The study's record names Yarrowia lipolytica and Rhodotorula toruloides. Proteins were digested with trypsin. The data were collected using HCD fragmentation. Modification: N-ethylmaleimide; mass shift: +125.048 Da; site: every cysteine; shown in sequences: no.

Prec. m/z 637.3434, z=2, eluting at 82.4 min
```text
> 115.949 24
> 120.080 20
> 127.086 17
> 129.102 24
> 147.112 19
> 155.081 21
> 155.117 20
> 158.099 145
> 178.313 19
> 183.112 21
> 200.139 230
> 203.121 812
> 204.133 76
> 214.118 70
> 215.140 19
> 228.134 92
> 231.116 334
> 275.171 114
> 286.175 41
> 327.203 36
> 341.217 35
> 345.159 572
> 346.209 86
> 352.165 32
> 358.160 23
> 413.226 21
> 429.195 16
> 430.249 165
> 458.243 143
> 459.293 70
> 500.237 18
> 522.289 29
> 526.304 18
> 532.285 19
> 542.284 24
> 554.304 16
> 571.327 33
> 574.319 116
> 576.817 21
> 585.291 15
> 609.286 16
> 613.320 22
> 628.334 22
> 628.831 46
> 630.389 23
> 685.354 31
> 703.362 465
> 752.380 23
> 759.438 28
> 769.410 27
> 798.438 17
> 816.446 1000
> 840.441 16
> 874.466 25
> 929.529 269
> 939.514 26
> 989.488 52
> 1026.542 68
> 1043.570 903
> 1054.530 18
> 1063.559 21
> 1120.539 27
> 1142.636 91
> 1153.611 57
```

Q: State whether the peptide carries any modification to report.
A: No, nothing to report.

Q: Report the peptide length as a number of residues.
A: 12 residues.

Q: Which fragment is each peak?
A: 147.112: y_1, 204.133: y_2, 275.171: y_3, 346.209: y_4, 459.293: y_5, 574.319: y_6, 703.362: y_7, 816.446: y_8, 929.529: y_9, 1043.570: y_10, 522.289: y_10^2, 1142.636: y_11, 231.116: b_2, 345.159: b_3, 458.243: b_4, 571.327: b_5, 129.102: y_1-18, 685.354: y_7-18, 798.438: y_8-18, 1026.542: y_10-17, 554.304: b_5-17, 203.121: a_2, 430.249: a_4, 628.334: precursor-18^2, 628.831: precursor-17^2, 200.139: internal NI-28, 214.118: internal VN, 228.134: internal NI, 327.203: internal VNI, 341.217: internal NIL, 358.160: internal LED, 429.195: internal EDLA

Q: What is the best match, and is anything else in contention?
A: MVNILEDLAAGK
Confidence: 0.99

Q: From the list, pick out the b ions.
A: b2, b3, b4 and b5.

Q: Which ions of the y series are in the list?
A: y1, y2, y3, y4, y5, y6, y7, y8, y9, y10 and y11.